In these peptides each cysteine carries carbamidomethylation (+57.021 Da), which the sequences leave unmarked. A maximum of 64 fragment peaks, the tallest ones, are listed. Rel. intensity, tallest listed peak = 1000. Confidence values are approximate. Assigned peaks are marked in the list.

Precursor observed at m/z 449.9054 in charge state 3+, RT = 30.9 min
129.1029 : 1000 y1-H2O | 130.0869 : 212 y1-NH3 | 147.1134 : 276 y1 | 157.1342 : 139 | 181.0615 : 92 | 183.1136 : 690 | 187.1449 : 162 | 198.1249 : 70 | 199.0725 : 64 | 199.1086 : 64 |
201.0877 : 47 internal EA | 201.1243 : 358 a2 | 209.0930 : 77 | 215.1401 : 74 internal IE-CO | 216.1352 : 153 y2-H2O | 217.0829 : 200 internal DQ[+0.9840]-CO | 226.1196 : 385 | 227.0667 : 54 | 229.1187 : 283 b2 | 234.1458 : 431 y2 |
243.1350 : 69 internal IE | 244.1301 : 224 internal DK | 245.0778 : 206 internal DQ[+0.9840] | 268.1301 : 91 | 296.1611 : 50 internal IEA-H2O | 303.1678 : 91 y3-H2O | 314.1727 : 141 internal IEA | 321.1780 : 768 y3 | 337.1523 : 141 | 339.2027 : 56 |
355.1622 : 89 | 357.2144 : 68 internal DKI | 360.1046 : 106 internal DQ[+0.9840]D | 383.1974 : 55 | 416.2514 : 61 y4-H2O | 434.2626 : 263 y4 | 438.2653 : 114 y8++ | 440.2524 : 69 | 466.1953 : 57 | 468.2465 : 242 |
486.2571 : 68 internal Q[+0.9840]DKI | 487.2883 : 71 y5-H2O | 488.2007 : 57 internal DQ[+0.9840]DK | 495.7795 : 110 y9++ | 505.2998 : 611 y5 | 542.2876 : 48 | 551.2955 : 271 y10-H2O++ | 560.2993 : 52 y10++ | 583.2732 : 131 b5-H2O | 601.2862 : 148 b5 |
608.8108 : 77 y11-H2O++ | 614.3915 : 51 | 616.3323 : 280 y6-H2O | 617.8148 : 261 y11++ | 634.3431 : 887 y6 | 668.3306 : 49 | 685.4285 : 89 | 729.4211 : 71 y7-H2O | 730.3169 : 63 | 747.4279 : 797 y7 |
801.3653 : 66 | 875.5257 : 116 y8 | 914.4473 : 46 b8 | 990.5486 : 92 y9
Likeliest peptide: LDQ[+0.9840]DKIEALSSK
Conf.: 99%
Modifications: deamidation on Q3
Chemical formula: C57H98N14O23
Share of listed intensity explained: 76%
Cleavages seen: 11 of 11
Protein match: TNF receptor-associated factor 2 (TRAF2, Q12933)
Protein positions: 309-320
Species: Homo sapiens
Precursor neutral mass: 1346.694 Da

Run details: The sample comes from Homo sapiens. Proteins were cut into peptides with trypsin. Note that fragmentation was by HCD.